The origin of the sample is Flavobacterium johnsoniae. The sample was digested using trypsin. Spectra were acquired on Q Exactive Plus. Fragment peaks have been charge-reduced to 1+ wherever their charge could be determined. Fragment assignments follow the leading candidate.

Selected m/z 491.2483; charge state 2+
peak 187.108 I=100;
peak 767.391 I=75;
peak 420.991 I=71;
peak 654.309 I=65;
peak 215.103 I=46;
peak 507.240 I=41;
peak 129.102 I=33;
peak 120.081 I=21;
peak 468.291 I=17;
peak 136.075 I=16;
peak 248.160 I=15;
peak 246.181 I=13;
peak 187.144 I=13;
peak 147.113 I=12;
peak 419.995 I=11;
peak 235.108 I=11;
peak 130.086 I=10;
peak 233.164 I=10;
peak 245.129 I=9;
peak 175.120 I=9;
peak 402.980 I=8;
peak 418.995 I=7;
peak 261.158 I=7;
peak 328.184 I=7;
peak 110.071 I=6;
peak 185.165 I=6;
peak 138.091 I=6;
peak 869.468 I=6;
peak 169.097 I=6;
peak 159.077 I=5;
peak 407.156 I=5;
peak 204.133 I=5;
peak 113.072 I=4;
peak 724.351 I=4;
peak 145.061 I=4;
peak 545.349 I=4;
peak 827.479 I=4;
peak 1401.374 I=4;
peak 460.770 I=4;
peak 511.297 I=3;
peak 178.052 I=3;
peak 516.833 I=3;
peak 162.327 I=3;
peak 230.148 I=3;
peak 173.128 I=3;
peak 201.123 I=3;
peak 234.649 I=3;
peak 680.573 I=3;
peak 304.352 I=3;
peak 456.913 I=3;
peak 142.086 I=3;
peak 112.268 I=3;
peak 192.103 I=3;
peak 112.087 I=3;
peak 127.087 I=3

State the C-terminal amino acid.
Lysine, written K.

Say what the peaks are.
imm. F at 120.081 | y1-H2O at 129.102 | y1-NH3 at 130.086 | internal SG at 145.061 | y1 at 147.113 | a2 at 187.108 | b2 at 215.103 | y2-H2O at 230.148 | internal LF-CO at 233.164 | internal FS at 235.108 | y2 at 248.160 | internal LF at 261.158 | b3 at 328.184 | internal FSGD at 407.156 | y5 at 507.240 | y6 at 654.309 | y7 at 767.391

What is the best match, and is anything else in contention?
DVLFSGDTK (confidence 99%)

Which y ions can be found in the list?
y1, y2, y5, y6 and y7.

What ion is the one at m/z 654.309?
m/z 654.309 corresponds to y6, i.e. the last 6 residues (FSGDTK), charge 1+.

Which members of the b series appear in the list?
b2 and b3.

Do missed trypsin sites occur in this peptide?
The peptide contains none.